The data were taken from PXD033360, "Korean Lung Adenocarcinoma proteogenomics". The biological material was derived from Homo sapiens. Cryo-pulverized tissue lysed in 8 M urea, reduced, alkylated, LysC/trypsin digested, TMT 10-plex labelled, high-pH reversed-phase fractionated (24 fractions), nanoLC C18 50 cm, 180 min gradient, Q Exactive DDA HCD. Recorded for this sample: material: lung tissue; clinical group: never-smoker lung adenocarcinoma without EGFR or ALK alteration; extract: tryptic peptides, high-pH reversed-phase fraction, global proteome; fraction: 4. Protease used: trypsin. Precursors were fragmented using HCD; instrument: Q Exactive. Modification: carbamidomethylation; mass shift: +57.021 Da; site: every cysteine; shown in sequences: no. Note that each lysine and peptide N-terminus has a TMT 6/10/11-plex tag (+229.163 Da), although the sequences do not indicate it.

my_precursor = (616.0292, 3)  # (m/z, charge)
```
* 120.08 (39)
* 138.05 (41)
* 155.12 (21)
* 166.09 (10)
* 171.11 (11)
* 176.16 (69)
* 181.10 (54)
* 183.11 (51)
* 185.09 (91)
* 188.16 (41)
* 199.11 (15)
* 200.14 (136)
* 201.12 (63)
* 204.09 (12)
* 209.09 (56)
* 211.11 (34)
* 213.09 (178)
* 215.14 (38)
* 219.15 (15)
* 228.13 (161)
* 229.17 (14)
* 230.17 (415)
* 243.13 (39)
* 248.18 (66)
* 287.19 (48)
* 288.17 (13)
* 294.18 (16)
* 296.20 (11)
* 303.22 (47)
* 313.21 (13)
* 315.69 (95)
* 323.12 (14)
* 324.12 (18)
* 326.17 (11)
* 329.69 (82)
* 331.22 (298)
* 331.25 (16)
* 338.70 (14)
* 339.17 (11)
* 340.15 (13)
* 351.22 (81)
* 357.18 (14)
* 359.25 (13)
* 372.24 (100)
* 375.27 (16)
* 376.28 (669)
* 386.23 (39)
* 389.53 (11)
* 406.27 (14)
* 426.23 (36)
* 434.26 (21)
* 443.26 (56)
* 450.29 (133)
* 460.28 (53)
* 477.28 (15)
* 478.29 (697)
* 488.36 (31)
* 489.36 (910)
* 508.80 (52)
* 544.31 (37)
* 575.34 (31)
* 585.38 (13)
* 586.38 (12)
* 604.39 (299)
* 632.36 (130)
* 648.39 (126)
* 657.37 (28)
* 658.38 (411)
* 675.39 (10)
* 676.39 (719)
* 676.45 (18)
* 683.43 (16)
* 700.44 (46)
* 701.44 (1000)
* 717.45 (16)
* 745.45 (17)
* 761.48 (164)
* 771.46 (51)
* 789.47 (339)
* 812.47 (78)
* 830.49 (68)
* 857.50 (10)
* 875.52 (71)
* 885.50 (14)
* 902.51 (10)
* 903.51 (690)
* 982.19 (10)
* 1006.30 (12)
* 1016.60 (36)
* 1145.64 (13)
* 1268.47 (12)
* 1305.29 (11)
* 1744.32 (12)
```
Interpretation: TFPTINIEPDIK
Certainty: 99%
Modified residues: only the fixed ones; Elemental formula: C80[13C]8H142N16[15N]2O24; Calculated monoisotopic mass: 1845.0653 Da; Error: +0.2 ppm; Bonds covered: 11 of 11; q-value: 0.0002; Protein's organism: Homo sapiens; Stretches of unproven order: none
Labelled peaks: 120.08 imm. F, 171.11 int(PT-CO), 181.10 int(PT-H2O), 185.09 int(PD-CO), 199.11 int(PT), 200.14 int(IN-CO), 213.09 int(PD), 215.14 int(TI), 228.13 int(IN), 230.17 tag ion, 243.13 int(IE), 294.18 y3-NH3++, 303.22 a1+, 326.17 int(PDI), 331.22 b1+, 339.17 int(NIE-H2O), 351.22 y4++, 357.18 int(NIE), 359.25 y1-NH3+, 376.28 y1+, 426.23 int(PTIN), 450.29 a2+, 460.28 b2-H2O+, 478.29 b2+, 489.36 y2+, 575.34 b3+, 586.38 y3-H2O+, 604.39 y3+, 648.39 a4+, 658.38 b4-H2O+, 676.39 b4+, 683.43 y4-H2O+, 701.44 y4+, 761.48 a5+, 771.46 b5-H2O+, 789.47 b5+, 812.47 y5-H2O+, 830.49 y5+, 875.52 a6+, 885.50 b6-H2O+, 903.51 b6+, 1016.60 b7+, 1145.64 b8+